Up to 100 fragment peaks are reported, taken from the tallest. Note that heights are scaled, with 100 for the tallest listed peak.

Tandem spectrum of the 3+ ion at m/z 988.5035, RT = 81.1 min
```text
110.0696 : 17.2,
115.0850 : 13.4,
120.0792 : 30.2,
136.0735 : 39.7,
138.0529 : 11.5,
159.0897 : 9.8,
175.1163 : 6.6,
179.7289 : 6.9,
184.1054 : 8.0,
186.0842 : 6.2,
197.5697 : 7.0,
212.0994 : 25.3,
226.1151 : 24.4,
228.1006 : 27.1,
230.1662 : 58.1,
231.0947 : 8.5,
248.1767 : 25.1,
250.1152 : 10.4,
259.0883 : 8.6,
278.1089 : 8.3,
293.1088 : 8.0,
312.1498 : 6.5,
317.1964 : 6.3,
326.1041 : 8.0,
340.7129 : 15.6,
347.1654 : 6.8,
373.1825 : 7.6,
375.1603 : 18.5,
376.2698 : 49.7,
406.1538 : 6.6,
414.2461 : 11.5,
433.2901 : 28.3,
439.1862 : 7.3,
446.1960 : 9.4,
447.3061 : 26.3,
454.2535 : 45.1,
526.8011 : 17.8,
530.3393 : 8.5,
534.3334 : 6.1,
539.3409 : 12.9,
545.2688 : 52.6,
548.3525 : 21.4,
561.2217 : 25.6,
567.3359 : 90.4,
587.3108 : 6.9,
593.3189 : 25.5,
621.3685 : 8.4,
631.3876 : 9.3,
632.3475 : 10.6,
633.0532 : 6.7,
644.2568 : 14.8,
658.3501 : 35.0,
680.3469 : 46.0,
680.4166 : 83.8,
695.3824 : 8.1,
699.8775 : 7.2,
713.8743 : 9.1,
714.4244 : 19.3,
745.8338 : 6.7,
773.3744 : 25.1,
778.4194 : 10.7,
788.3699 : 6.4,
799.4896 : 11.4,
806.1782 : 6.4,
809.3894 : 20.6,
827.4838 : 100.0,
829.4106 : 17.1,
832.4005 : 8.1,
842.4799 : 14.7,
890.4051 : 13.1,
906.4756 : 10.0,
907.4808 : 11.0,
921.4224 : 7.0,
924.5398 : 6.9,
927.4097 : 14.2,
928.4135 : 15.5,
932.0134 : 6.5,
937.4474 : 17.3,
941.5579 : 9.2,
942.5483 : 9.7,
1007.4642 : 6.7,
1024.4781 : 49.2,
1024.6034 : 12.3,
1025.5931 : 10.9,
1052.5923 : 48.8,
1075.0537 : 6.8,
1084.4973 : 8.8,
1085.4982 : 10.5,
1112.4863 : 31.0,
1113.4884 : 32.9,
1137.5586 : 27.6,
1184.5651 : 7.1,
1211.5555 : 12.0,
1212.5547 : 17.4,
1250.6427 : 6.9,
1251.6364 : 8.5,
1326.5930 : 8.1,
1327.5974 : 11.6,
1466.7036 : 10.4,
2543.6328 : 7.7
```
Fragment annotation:
110.0696	immonium H
120.0792	immonium F
136.0735	immonium Y
184.1054	int(PN-CO)
212.0994	int(PN)
226.1151	int(PQ)
230.1662	tag ion
250.1152	int(NY-CO)
278.1089	int(NY)
317.1964	b1
340.7129	b4++
373.1825	int(FPQ)
375.1603	int(PNY)
376.2698	y1
414.2461	b5++
433.2901	y2
446.1960	int(PNYA)
454.2535	b2
526.8011	b7++
539.3409	a3
561.2217	int(PNYAD)
567.3359	b3
593.3189	y3
632.3475	b9++
680.3469	y4
680.4166	b4
713.8743	b10++
799.4896	a5
809.3894	y5
827.4838	b5
924.5398	b6
937.4474	y6
1024.4781	y7
1024.6034	a7
1052.5923	b7
1137.5586	y8
1250.6427	y9
1251.6364	y9 isotope
1466.7036	y11
Interpretation: [+229.1629]-SHLIFPQPNYADTLISQESC[+57.0215]GK[+229.1629] [very strong, 99%]
Mods: a TMT 6/10/11-plex tag on the N-terminus, carbamidomethylation on C20 and a TMT 6/10/11-plex tag on K22
Elemental formula: C126[13C]8H209N31[15N]2O40S
Calculated monoisotopic mass: 2962.5264 Da
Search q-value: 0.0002
Precursor neutral mass: 2962.489 Da

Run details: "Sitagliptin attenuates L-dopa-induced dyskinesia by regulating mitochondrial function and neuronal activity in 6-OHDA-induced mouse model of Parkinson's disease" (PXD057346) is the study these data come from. Sample source (organism): Mus musculus. Recorded for this sample: run type: fraction series; material: striatum; mixed conditions: vehicle + L-dopa and sitagliptin + L-dopa; fraction: fraction 11. The digestion used trypsin. Measured on Orbitrap Exploris 240 (HCD).